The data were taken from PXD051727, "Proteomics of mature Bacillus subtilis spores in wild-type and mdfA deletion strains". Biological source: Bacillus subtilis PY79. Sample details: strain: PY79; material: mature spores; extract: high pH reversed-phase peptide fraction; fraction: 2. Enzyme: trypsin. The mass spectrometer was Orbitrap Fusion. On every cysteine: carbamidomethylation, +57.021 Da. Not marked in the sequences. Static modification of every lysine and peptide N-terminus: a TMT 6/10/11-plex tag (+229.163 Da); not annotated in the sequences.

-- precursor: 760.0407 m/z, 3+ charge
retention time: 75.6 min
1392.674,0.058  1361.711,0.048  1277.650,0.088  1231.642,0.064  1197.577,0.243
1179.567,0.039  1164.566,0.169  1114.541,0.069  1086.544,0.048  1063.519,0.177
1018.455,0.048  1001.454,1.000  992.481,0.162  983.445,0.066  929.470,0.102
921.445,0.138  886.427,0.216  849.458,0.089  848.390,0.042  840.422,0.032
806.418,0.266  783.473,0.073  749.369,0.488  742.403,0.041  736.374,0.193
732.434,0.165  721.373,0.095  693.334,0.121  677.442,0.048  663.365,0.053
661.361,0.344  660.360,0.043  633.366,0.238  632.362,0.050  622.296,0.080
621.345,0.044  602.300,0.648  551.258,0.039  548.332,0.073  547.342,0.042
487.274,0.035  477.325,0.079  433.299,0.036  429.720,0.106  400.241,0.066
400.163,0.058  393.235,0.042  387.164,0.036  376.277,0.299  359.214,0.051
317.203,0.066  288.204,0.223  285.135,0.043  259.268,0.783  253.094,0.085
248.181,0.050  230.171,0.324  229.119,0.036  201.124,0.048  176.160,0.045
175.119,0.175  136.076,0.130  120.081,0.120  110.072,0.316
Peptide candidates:
#1 EQDFHDLTAADLAAFGGDR (0.90)
Modified residues: only the fixed ones | Elemental formula: C96[13C]4H149N26[15N]O34 | Share of listed intensity explained: 59% | Cleavages seen: 15 of 18 | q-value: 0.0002 | Source protein: Uncharacterized N-acetyltransferase YitH (yitH, O06743) | Position in protein: 148-166 | Precursor neutral mass: 2277.100 Da | Stretches of unproven order: F15-D18
Peak labels:
110.072 → imm. H
120.081 → imm. F
175.119 → y1
201.124 → int(DL-CO)
229.119 → int(DL)
230.171 → cleaved tag
253.094 → int(HD)
285.135 → int(FH)
359.214 → b1
387.164 → y4-NH3
400.163 → int(DFH)
487.274 → b2
551.258 → y5
602.300 → b3
622.296 → y6
693.334 → y7
721.373 → a4
749.369 → b4
806.418 → y8
886.427 → b5
921.445 → y9
983.445 → b6-H2O
992.481 → y10
1001.454 → b6
1063.519 → y11
1086.544 → a7
1114.541 → b7
1164.566 → y12
1197.577 → b8-H2O
1277.650 → y13
1392.674 → y14